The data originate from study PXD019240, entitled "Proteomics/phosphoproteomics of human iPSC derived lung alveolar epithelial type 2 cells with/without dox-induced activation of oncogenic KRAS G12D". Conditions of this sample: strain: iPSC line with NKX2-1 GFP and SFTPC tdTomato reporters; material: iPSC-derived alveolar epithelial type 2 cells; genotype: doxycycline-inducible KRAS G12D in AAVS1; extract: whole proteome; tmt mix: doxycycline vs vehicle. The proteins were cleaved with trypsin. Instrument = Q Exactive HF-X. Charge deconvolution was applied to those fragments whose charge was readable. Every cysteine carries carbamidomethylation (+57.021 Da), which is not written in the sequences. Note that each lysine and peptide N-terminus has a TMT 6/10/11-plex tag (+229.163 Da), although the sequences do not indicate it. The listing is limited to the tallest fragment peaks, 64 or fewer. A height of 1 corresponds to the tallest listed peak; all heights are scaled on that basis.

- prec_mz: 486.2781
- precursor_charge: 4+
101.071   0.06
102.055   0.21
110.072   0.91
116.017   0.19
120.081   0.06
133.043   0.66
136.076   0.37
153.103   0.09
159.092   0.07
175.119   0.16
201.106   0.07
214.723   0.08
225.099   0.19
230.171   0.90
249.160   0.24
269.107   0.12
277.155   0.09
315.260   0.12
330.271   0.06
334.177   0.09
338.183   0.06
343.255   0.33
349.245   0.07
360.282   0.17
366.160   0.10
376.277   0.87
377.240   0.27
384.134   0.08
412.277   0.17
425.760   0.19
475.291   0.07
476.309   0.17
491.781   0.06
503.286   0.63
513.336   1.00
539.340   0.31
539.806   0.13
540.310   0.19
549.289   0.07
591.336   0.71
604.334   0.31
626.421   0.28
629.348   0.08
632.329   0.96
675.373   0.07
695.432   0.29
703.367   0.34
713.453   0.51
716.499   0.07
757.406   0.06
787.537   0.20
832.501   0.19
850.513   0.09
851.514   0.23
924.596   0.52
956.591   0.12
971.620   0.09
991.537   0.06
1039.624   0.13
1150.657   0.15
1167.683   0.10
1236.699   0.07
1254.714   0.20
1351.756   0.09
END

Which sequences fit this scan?
FVDPSQDHALAKR (confidence 99%)

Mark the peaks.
{"175.119": "y1", "716.499": "y4", "787.537": "y5", "924.596": "y6", "1039.624": "y7", "1167.683": "y8", "1254.714": "y9", "1351.756": "y10", "377.240": "b1", "476.309": "b2", "591.336": "b3", "1150.657": "y8-NH3", "1236.699": "y9-H2O", "757.406": "b5-H2O", "349.245": "a1", "101.071": "imm(Q)", "110.072": "imm(H)", "120.081": "imm(F)", "230.171": "whole tag"}

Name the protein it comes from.
Afadin (AFDN, P55196), residues 499 to 511.

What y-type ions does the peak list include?
y1, y4, y5, y6, y7, y8, y9 and y10.